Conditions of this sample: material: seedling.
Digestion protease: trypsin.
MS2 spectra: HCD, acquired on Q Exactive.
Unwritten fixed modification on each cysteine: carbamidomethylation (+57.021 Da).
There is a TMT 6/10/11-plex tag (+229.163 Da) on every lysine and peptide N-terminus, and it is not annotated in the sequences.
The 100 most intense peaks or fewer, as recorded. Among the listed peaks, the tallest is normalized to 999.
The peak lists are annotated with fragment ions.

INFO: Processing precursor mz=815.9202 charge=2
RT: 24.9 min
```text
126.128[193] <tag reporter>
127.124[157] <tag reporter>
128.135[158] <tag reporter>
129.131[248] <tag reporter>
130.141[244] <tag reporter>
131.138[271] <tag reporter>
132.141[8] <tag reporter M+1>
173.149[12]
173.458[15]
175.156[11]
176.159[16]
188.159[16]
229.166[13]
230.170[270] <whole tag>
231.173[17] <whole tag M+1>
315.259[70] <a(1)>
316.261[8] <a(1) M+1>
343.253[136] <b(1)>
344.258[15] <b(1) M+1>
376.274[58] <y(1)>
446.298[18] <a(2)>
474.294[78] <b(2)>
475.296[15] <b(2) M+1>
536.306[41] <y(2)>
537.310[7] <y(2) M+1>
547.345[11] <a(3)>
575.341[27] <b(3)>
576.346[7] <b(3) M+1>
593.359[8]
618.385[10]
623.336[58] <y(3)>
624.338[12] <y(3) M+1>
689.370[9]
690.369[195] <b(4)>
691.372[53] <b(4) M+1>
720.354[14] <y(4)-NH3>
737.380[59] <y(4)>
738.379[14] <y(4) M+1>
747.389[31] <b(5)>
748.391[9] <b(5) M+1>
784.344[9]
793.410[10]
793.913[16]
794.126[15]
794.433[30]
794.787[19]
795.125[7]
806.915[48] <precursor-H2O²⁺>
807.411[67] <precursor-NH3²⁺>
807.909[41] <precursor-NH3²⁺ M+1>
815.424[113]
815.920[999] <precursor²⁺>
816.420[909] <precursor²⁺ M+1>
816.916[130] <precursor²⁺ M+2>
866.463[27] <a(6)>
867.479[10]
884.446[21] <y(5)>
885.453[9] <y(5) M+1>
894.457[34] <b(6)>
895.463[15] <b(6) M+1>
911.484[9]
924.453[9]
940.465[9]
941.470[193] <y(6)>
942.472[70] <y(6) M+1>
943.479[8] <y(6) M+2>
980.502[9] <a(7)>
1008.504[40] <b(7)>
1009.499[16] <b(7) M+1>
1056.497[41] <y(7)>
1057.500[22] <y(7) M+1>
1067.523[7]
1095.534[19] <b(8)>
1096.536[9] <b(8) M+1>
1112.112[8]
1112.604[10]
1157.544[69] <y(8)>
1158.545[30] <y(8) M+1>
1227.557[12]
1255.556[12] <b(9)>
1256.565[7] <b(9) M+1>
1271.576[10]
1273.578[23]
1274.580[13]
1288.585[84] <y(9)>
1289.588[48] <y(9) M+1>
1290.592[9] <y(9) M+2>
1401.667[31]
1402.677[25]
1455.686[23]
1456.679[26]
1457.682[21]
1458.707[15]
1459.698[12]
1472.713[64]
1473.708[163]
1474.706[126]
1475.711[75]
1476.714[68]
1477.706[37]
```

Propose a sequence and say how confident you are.
LMTDGFNSCK (0.99)

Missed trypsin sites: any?
No site was missed.